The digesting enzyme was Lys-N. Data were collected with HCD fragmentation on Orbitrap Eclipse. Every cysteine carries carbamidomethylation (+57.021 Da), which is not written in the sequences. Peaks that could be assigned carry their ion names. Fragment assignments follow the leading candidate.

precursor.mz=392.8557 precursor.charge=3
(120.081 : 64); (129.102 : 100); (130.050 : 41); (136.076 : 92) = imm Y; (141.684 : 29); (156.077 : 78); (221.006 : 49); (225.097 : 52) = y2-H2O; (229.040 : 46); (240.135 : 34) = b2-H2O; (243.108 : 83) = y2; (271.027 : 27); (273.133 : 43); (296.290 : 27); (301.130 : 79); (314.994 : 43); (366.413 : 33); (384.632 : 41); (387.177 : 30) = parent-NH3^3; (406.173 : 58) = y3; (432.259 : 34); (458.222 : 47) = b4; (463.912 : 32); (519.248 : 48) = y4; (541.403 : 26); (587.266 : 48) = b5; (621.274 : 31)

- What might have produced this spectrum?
  KEEAEALYHS 0.99

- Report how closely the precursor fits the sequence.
  We calculate m/z 392.8559, so the error is -0.5 ppm.

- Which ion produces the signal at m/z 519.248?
  The annotation at m/z 519.248 is y4, which stands for the last 4 residues (LYHS), charge 1+.